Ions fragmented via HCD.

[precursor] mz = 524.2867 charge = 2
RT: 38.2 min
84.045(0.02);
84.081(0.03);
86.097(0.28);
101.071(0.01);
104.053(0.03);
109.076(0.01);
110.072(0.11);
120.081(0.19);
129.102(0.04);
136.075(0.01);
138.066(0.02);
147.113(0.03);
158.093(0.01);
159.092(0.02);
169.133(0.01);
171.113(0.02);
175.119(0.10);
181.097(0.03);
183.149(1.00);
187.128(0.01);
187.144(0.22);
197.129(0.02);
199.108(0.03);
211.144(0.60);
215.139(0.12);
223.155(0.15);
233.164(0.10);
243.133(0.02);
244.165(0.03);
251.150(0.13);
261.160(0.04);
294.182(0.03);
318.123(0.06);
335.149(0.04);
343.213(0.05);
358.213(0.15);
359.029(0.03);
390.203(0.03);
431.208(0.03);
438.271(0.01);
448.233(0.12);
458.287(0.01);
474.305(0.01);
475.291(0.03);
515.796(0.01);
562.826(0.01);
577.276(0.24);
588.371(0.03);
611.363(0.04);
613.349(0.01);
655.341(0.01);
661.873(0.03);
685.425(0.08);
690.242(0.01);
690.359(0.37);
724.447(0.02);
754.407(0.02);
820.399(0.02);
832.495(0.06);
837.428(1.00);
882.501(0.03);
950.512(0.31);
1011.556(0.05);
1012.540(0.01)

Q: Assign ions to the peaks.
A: y1 +R = 175.119; y2 +C(+57.02) = 335.149; y3 +L = 448.233; y4 +E = 577.276; y5 +L = 690.359; y6 +F = 837.428; y7 +L = 950.512; b2 +PL = 211.144; b3 +F = 358.213; y1-17 = 158.093; y2-17 = 318.123; y3-17 = 431.208; y6-17 = 820.399; a2 = 183.149; int LE-28 = 215.139; int LF-28 = 233.164; int LE = 243.133; int LF = 261.160; int FLE = 390.203; E-18 immonium = 84.045; L/I immonium = 86.097; F immonium = 120.081

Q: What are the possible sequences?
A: PLFLELC(+57.02)R 99%

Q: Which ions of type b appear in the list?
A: b2 and b3.

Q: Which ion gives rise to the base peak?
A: The peak at m/z 183.149 is assigned to a2, which represents the first 2 residues (PL), charge 1+, minus CO.